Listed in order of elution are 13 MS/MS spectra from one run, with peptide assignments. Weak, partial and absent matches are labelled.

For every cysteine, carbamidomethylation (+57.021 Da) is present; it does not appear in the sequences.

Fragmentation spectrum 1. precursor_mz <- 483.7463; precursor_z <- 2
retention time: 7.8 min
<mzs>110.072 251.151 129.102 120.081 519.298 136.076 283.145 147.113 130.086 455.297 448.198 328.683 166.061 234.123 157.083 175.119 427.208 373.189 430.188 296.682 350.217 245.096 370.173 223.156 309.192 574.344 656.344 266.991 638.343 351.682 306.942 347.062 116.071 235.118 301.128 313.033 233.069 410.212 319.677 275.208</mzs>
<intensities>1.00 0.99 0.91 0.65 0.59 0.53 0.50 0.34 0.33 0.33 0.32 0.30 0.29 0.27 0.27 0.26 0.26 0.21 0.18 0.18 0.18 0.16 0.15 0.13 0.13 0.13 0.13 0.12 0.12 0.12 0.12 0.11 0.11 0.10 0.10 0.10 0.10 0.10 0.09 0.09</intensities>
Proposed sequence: FYHPM[+15.9949]KK - 0.99
Modified residues: oxidation on M5 | Calculated monoisotopic mass: 965.4793 Da | Intensity explained: 64% | Bond coverage: 5 of 6 | Species: Salmo salar
Interpreted peaks: 110.07 [H immonium], 129.10 [y1-18], 120.08 [F immonium], 519.30 [y4], 136.08 [Y immonium], 283.15 [a2], 147.11 [y1], 130.09 [y1-17], 455.30 [y4-64], 448.20 [b3], 328.68 [y5^2], 373.19 [int. PM[+15.9949]K], 430.19 [b3-18], 296.68 [y5-64^2], 245.10 [int. PM[+15.9949]], 656.34 [y5], 235.12 [int. HP], 301.13 [int. YH], 410.21 [y6^2], 275.21 [y2]

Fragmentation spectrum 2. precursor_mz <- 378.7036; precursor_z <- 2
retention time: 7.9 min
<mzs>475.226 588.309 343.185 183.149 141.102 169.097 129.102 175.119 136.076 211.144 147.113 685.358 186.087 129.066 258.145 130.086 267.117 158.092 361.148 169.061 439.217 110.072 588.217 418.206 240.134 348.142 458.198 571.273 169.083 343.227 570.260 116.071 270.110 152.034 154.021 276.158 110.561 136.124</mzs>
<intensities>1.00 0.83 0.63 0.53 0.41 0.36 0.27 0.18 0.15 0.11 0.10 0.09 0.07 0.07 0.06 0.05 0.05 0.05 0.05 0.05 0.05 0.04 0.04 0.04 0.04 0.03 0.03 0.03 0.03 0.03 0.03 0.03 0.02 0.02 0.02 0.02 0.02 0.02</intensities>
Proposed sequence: APIGNER - 0.98
Modified residues: none | Calculated monoisotopic mass: 755.3926 Da | Intensity explained: 75% | Bond coverage: 5 of 6
Interpreted peaks: 475.23 [y4], 588.31 [y5], 343.19 [y6^2], 183.15 [int. PI-28], 141.10 [a2], 169.10 [b2], 175.12 [y1], 211.14 [int. PI], 685.36 [y6], 158.09 [y1-17], 418.21 [y3], 458.20 [y4-17]

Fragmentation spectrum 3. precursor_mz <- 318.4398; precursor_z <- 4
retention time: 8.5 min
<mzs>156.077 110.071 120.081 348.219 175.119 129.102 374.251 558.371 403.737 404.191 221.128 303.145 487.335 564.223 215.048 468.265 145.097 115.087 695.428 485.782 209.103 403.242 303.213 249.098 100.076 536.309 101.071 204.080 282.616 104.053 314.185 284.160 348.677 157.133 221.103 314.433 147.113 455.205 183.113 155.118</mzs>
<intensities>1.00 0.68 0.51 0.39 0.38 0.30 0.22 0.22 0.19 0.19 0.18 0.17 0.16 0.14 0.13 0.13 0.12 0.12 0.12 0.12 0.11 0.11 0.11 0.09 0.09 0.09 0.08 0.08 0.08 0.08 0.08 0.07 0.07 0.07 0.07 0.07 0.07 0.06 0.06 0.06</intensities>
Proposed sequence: KATFQHAIAKR - 0.99
Modified residues: none | Calculated monoisotopic mass: 1269.7306 Da | Intensity explained: 53% | Bond coverage: 8 of 10 | Species: Salmo salar
Interpreted peaks: 110.07 [H immonium], 120.08 [F immonium], 348.22 [y6^2], 175.12 [y1], 374.25 [y3], 558.37 [y5], 403.74 [y7-17^2], 487.34 [y4], 695.43 [y6], 485.78 [y8^2], 209.10 [int. HA], 303.21 [y2], 536.31 [y9^2], 101.07 [Q immonium], 314.19 [precursor-17^4], 284.16 [b3-17], 348.68 [b6-17^2], 314.43 [precursor-17^4 13C], 183.11 [b2-17]

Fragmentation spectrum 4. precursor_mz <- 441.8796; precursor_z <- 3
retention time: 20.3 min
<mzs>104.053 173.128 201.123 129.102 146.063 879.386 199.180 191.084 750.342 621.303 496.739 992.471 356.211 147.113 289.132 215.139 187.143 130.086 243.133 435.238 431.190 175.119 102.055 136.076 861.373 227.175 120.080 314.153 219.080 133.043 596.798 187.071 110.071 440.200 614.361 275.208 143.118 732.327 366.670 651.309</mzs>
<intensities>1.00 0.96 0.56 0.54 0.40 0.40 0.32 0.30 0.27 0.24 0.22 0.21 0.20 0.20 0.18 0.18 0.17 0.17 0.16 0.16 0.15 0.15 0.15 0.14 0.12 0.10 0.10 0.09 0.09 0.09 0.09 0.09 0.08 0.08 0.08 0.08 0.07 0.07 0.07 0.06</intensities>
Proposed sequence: MSLIEEGECKK - 0.99
Modified residues: only the fixed ones | Calculated monoisotopic mass: 1322.6210 Da | Intensity explained: 83% | Bond coverage: 9 of 10 | Species: Salmo salar
Interpreted peaks: 104.05 [M immonium], 173.13 [int. SL-28], 201.12 [int. SL], 129.10 [y1-18], 879.39 [y7], 199.18 [int. LI-28], 191.08 [a2], 750.34 [y6], 621.30 [y5], 496.74 [y8^2], 992.47 [y8], 147.11 [y1], 289.13 [int. CK], 215.14 [int. IE-28], 130.09 [y1-17], 243.13 [int. IE], 435.24 [y3], 431.19 [y7-18^2], 102.06 [E immonium], 861.37 [y7-18], 227.18 [int. LI], 314.15 [b3-18], 219.08 [b2], 133.04 [C(cam) immonium], 596.80 [y10^2], 187.07 [int. EG], 440.20 [y7^2], 275.21 [y2], 732.33 [y6-18], 366.67 [y6-18^2]

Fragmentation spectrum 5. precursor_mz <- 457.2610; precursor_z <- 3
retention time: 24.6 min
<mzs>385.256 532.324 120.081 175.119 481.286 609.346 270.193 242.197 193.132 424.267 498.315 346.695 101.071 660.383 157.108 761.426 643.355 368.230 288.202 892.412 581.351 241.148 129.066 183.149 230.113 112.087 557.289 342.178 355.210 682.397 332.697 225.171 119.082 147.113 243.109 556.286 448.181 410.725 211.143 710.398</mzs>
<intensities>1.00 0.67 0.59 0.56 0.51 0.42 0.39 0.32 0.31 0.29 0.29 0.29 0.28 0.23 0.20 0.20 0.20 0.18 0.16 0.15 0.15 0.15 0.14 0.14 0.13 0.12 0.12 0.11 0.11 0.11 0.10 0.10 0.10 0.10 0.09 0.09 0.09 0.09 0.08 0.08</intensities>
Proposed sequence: RIPGGQTQFPLR - 0.99
Modified residues: none | Calculated monoisotopic mass: 1368.7626 Da | Intensity explained: 84% | Bond coverage: 9 of 11
Interpreted peaks: 385.26 [y3], 532.32 [y4], 120.08 [F immonium], 175.12 [y1], 481.29 [b5], 609.35 [b6], 270.19 [b2], 242.20 [a2], 193.13 [y3^2], 424.27 [b4], 346.70 [b7-18^2], 101.07 [Q immonium], 660.38 [y5], 157.11 [y1-18], 761.43 [y6], 643.36 [y5-17], 368.23 [y3-17], 288.20 [y2], 581.35 [a6], 241.15 [b5^2], 183.15 [int. IP-28], 230.11 [int. QT], 112.09 [R-17 immonium], 682.40 [a7], 243.11 [int. GGQ], 410.73 [b8-18^2], 211.14 [int. IP], 710.40 [b7]

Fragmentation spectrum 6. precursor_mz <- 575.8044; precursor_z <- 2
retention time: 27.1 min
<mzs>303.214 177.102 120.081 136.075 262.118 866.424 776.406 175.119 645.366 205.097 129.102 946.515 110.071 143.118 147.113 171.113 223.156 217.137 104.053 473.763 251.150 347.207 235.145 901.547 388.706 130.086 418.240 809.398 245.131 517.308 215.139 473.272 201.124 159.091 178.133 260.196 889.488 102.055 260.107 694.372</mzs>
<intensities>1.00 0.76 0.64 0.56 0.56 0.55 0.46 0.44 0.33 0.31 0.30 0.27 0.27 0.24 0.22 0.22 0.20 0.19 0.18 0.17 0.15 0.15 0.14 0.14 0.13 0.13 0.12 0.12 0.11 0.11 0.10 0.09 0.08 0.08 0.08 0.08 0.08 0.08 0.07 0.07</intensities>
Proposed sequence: GFGLMQVDKR - 0.99
Modified residues: none | Calculated monoisotopic mass: 1149.5965 Da | Intensity explained: 64% | Bond coverage: 8 of 9
Interpreted peaks: 303.21 [y2], 177.10 [a2], 120.08 [F immonium], 262.12 [b3], 776.41 [y6], 175.12 [y1], 645.37 [y5], 205.10 [b2], 946.52 [y8], 143.12 [int. GL-28], 171.11 [int. GL], 217.14 [int. LM-28], 104.05 [M immonium], 473.76 [y8^2], 388.71 [y6^2], 418.24 [y3], 245.13 [int. LM], 517.31 [y4], 889.49 [y7], 260.11 [int. MQ]

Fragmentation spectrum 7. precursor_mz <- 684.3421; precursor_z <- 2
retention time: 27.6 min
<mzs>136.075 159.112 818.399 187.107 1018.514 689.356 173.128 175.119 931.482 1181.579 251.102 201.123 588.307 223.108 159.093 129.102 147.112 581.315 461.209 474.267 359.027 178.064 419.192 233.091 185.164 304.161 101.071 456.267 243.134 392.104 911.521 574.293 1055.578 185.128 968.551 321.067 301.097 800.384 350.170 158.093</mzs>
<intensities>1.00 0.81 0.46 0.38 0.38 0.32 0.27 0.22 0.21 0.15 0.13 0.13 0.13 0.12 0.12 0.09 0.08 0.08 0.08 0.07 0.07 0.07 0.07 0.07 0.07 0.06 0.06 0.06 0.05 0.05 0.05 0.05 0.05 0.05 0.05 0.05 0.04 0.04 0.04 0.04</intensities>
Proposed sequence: SVYSLETNAVER - 0.99
Modified residues: none | Calculated monoisotopic mass: 1366.6729 Da | Intensity explained: 82% | Bond coverage: 9 of 11 | Species: Salmo salar
Interpreted peaks: 136.08 [Y immonium], 159.11 [a2], 818.40 [y7], 187.11 [b2], 1018.51 [y9], 689.36 [y6], 173.13 [int. SL-28], 175.12 [y1], 931.48 [y8], 1181.58 [y10], 251.10 [int. YS], 201.12 [int. SL], 588.31 [y5], 223.11 [int. YS-28], 474.27 [y4], 419.19 [b4-18], 233.09 [int. YS-18], 304.16 [y2], 243.13 [int. LE], 800.38 [y7-18], 350.17 [b3], 158.09 [y1-17]

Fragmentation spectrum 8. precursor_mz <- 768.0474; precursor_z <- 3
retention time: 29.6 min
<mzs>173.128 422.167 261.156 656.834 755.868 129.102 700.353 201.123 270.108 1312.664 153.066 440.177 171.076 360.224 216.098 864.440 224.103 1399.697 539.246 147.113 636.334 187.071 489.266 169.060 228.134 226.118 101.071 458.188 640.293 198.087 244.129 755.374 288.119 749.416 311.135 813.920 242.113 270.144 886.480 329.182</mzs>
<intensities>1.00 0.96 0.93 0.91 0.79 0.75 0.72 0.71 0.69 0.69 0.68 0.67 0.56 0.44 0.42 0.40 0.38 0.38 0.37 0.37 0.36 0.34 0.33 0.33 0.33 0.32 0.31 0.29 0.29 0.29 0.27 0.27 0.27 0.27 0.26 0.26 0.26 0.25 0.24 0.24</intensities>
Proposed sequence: EGTSTVTVQSPSGGQHLFEVNK - 0.99
Modified residues: none | Calculated monoisotopic mass: 2301.1237 Da | Intensity explained: 77% | Bond coverage: 13 of 21
Interpreted peaks: 173.13 [int. TV-28], 261.16 [y2], 656.83 [y12^2], 755.87 [y14-17^2], 129.10 [y1-18], 700.35 [y13^2], 201.12 [int. TV], 270.11 [b3-18], 1312.66 [y12], 360.22 [y3], 216.10 [int. QS], 864.44 [y16^2], 224.10 [int. PSG-18], 1399.70 [y13], 147.11 [y1], 636.33 [y5], 187.07 [b2], 489.27 [y4], 169.06 [b2-18], 228.13 [int. VQ], 101.07 [Q immonium], 458.19 [b5-18], 198.09 [int. QS-18], 244.13 [y2-17], 755.37 [y14-18^2], 288.12 [b3], 749.42 [y6], 813.92 [y15^2], 242.11 [int. PSG], 886.48 [y7], 329.18 [int. TVQ]

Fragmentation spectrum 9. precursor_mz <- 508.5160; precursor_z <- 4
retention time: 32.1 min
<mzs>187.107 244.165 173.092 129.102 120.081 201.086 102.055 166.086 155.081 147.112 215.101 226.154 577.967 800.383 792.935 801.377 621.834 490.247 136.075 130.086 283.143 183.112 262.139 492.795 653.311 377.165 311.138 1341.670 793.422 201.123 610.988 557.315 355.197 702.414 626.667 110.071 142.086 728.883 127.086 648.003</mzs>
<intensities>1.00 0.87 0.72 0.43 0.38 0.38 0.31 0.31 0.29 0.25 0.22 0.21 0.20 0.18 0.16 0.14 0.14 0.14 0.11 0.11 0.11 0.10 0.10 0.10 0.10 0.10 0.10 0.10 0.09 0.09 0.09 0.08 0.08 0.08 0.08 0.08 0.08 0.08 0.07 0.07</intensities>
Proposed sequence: AEVM[+15.9949]KDVEELRTQLEPK - 0.99
Modified residues: oxidation on M4 | Calculated monoisotopic mass: 2030.0354 Da | Intensity explained: 65% | Bond coverage: 10 of 16
Interpreted peaks: 187.11 [y3^2], 244.17 [y2], 173.09 [a2], 129.10 [y1-18], 201.09 [b2], 102.06 [E immonium], 147.11 [y1], 215.10 [int. DV], 226.15 [y2-18], 577.97 [y14^3], 792.94 [y13^2], 621.83 [y10^2], 130.09 [y1-17], 492.80 [y8^2], 610.99 [y15^3], 557.32 [y9^2], 355.20 [y3-18], 728.88 [y12^2]

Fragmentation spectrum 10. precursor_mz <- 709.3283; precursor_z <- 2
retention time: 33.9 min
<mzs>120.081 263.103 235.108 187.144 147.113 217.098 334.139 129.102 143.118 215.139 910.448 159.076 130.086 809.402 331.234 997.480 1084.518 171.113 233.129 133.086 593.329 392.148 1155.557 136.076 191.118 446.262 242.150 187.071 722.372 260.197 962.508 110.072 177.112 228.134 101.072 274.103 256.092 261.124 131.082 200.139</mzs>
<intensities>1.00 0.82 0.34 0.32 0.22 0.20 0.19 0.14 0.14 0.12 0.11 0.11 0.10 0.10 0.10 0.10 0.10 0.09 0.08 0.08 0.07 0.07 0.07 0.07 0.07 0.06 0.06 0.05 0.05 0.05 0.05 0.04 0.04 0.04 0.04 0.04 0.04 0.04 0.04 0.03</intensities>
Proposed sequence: FDASSTSEFDALK - 0.99
Modified residues: none | Calculated monoisotopic mass: 1416.6409 Da | Intensity explained: 73% | Bond coverage: 11 of 12 | Species: Salmo salar
Interpreted peaks: 120.08 [F immonium], 263.10 [b2], 235.11 [a2], 147.11 [y1], 334.14 [b3], 129.10 [y1-18], 910.45 [y8], 159.08 [int. AS], 130.09 [y1-17], 809.40 [y7], 331.23 [y3], 997.48 [y9], 1084.52 [y10], 593.33 [y5], 392.15 [int. EFD], 1155.56 [y11], 446.26 [y4], 187.07 [int. DA], 722.37 [y6], 260.20 [y2], 274.10 [int. DAS], 256.09 [int. DAS-18], 131.08 [int. AS-28]

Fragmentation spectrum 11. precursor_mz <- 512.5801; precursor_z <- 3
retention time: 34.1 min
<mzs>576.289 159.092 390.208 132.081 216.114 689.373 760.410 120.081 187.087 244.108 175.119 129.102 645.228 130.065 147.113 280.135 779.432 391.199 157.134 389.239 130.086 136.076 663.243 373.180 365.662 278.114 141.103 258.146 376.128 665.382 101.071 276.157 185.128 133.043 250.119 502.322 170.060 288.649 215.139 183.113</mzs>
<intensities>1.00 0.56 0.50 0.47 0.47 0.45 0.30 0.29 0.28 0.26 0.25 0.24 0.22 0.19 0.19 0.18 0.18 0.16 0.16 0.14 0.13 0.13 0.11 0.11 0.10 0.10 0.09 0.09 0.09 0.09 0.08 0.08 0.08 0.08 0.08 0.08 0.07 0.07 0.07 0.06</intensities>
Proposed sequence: CSQEGTLALWSQR - 0.99
Modified residues: only the fixed ones | Calculated monoisotopic mass: 1534.7198 Da | Intensity explained: 52% | Bond coverage: 7 of 12 | Species: Salmo salar
Interpreted peaks: 576.29 [y4], 159.09 [W immonium], 390.21 [y3], 689.37 [y5], 760.41 [y6], 175.12 [y1], 645.23 [b6-18], 280.14 [y4-17^2], 157.13 [int. LA-28], 663.24 [b6], 373.18 [y3-17], 376.13 [b3], 101.07 [Q immonium], 185.13 [int. LA], 133.04 [a1], 288.65 [y4^2], 215.14 [int. TL]

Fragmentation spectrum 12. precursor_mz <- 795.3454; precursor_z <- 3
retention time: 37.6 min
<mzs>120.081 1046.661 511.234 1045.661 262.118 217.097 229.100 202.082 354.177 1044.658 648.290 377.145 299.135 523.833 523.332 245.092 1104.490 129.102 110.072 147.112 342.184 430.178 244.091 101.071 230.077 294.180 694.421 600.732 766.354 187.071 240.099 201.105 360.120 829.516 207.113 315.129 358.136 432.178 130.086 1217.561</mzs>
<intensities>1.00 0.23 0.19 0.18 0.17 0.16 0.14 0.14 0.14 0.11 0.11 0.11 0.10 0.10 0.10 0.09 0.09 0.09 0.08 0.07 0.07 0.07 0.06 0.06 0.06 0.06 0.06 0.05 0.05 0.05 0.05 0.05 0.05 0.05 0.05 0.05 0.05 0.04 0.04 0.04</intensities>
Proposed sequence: FNDQNSFGEQLDNNLHGCFK - 0.90
Modified residues: only the fixed ones | Calculated monoisotopic mass: 2383.0288 Da | Intensity explained: 61% | Bond coverage: 9 of 19 | Species: Salmo salar
Interpreted peaks: 120.08 [F immonium], 511.23 [y4], 262.12 [b2], 202.08 [int. NS], 648.29 [y5], 377.15 [b3], 245.09 [b2-17], 1104.49 [y9], 129.10 [y1-18], 110.07 [H immonium], 147.11 [y1], 244.09 [int. DQ], 101.07 [Q immonium], 230.08 [int. ND], 294.18 [y2], 766.35 [y13^2], 187.07 [int. GE], 360.12 [b3-17], 315.13 [int. GEQ], 358.14 [int. NDQ], 130.09 [y1-17], 1217.56 [y10]

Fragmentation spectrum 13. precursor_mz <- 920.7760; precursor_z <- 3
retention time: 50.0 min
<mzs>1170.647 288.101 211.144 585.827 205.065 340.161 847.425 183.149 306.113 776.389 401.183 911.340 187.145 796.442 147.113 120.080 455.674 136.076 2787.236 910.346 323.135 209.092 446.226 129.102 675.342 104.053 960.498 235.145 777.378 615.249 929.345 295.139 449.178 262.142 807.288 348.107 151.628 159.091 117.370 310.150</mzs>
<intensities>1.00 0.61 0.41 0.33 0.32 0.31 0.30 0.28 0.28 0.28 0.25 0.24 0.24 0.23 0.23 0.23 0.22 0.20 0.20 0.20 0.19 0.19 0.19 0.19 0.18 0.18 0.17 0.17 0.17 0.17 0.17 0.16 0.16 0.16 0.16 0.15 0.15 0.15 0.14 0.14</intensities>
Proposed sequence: QPGGCGEQNMIGM[+15.9949]TLPLIATHYLDK - 0.70; or QPGGCGEQNM[+15.9949]IGMTLPLIATHYLDK - 0.20
These differ only in where the modification sits.
Species: Salmo salar
Interpreted peaks (best match): 1170.65 [y10], 288.10 [int. GM[+15.9949]T-18], 211.14 [int. LP], 585.83 [y10^2], 205.07 [int. GM[+15.9949]], 340.16 [b4], 847.43 [y7], 183.15 [int. LP-28], 306.11 [int. GM[+15.9949]T], 776.39 [y6], 911.34 [b9-17], 147.11 [y1], 136.08 [Y immonium], 910.35 [b9-18], 323.14 [b4-17], 209.09 [b2-17], 129.10 [y1-18], 675.34 [y5], 104.05 [M immonium], 960.50 [y8], 262.14 [y2], 310.15 [int. ATH]

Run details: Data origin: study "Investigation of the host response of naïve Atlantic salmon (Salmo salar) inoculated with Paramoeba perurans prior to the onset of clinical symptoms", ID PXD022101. The analysed material came from Salmo salar. Naive Atlantic salmon were challenged with the amoeba Paramoeba perurans, the cause of amoebic gill disease, and gill and serum were sampled from unchallenged controls and at 2, 3, 4, 7, 9, 11 and 14 days post-inoculation (four fish per timepoint). Label-free proteomics compared each timepoint with naive controls to characterise the early host immune response. This deposit holds serum runs only. Serum diluted in Tris/SDS buffer, reduced with DTT, FASP clean-up, iodoacetamide alkylation, trypsin digestion, C18 StageTip desalting; 60 min C18 nanoLC gradient, Q Exactive data-dependent top-12 HCD, label-free. Experimental condition: material: blood serum. enzyme=trypsin. Acquisition: HCD on Q Exactive.